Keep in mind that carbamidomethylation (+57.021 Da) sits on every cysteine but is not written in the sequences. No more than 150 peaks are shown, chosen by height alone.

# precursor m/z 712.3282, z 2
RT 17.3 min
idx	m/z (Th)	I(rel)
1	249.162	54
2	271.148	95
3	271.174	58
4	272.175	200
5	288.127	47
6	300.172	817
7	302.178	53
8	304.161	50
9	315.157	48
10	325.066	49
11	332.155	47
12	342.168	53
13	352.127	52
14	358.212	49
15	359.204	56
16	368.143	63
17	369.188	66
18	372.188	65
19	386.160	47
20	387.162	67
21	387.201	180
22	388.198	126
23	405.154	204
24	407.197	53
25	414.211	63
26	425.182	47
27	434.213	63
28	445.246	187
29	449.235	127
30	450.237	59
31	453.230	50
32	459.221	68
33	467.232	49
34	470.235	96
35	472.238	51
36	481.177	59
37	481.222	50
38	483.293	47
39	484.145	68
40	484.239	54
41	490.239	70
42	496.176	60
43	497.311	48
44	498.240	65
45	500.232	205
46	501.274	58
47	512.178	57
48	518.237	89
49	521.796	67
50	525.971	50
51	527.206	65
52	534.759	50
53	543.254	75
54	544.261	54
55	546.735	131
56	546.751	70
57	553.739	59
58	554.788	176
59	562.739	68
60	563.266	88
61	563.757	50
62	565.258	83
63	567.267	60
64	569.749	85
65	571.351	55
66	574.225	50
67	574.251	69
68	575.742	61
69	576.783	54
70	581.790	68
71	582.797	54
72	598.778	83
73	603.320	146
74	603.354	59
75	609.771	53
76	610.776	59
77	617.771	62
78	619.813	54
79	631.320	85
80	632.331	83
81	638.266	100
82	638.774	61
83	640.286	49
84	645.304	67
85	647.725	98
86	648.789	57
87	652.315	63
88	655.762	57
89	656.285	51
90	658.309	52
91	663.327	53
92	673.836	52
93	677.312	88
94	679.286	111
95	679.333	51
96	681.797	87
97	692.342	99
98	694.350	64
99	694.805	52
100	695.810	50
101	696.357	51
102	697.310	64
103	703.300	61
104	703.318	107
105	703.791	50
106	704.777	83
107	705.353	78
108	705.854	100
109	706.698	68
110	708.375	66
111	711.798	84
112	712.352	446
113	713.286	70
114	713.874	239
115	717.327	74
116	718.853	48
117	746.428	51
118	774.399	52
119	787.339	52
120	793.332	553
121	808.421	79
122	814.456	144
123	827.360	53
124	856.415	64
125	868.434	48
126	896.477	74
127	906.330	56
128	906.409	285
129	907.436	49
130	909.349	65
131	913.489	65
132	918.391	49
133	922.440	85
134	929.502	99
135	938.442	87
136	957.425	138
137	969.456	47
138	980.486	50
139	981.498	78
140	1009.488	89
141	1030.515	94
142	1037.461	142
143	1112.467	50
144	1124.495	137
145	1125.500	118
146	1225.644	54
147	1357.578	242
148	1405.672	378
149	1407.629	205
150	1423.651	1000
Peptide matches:
  LWSMLNDDSNTK [99%]
Molecular formula: C60H94N16O22S; Calculated monoisotopic mass: 1422.6449 Da; Mass error: -2.2 ppm; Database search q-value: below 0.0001; Protein: Heat shock transcription factor (HSF1, P10961); Location: 179-190; Measured neutral mass: 1422.642 Da
Annotated peaks: 272.175 is a2, 300.172 is b2, 359.204 is a3, 369.188 is b3-H2O, 387.201 is b3, 405.154 is internal WSM, 449.235 is y4, 450.237 is y4 isotope, 500.232 is b4-H2O, 518.237 is b4, 553.739 is y10-H2O^2+, 562.739 is y10^2+, 631.320 is b5, 679.286 is y6, 703.318 is prec-H2O^2+, 793.332 is y7, 906.409 is y8, 957.425 is b8-H2O, 1037.461 is y9, 1124.495 is y10, 1125.500 is y10 isotope, 1423.651 is prec

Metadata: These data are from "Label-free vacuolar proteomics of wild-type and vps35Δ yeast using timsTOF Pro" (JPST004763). Organism of origin: Saccharomyces cerevisiae. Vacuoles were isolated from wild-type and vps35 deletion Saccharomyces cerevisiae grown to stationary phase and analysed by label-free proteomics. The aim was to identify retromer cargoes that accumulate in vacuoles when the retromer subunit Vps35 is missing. The sample: strain: BY4741; material: isolated vacuoles; genotype: vps35 deletion; time: stationary phase. Proteolysis: trypsin. Measured on timsTOF Pro.